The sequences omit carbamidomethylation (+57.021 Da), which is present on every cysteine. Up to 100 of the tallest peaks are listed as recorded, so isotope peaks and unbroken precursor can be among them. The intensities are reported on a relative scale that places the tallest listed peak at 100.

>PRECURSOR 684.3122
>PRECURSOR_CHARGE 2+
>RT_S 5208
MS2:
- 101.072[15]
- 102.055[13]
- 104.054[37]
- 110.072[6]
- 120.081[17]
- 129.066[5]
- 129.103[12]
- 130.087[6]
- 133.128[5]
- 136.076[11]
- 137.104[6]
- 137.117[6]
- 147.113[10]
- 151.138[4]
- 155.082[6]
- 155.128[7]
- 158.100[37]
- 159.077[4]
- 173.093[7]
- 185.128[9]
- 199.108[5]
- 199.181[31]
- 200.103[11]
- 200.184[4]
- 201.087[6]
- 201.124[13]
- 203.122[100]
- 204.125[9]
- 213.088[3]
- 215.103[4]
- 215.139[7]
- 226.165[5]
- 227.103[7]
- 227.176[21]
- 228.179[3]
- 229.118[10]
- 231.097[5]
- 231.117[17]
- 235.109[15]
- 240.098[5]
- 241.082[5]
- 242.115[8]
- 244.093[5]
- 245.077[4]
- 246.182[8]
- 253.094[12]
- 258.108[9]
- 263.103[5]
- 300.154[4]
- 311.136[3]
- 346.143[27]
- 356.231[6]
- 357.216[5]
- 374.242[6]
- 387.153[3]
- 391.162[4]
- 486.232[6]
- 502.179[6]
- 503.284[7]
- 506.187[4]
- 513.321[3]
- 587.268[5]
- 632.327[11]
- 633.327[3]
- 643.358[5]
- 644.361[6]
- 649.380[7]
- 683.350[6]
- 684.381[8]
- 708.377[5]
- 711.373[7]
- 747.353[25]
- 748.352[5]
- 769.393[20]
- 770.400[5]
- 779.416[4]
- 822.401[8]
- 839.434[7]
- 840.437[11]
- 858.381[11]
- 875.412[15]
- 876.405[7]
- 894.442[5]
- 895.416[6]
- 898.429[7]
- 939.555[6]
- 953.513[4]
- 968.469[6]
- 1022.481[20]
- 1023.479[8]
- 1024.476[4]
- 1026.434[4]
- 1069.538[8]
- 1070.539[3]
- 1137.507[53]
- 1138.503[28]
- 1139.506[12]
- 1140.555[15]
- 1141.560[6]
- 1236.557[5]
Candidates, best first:
#1 MVDFQDEEQVK (0.99)
PTMs: none | Molecular formula: C58H90N14O22S | Precursor mass error: +1.7 ppm | Intensity explained: 54% | Protein's organism: Homo sapiens | Observed mass: 1366.610 Da | Residues the ladder does not order: M1-V2
Peaks accounted for: 147.11 [y1] | 246.18 [y2] | 374.24 [y3] | 503.28 [y4] | 632.33 [y5] | 747.35 [y6] | 875.41 [y7] | 1022.48 [y8] | 1137.51 [y9] | 231.12 [b2] | 346.14 [b3] | 129.10 [y1-H2O] | 130.09 [y1-NH3] | 356.23 [y3-H2O] | 357.22 [y3-NH3] | 858.38 [y7-NH3] | 203.12 [a2] | 215.10 [internal VD] | 235.11 [internal DF-CO] | 240.10 [internal EQ-H2O] | 244.09 [internal QD] | 245.08 [internal DE] | 258.11 [internal EQ] | 263.10 [internal DF] | 387.15 [internal EEQ] | 391.16 [internal DFQ] | 502.18 [internal QDEE] | 506.19 [internal DFQD] | 101.07 [imm Q] | 102.06 [imm E] | 104.05 [imm M] | 120.08 [imm F] | 204.13 [a2 iso1] | 633.33 [y5 iso1] | 748.35 [y6 iso1] | 1023.48 [y8 iso1] | 1024.48 [y8 iso2] | 1138.50 [y9 iso1] | 1139.51 [y9 iso2]

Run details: The material is from Homo sapiens. Fragmentation type: HCD.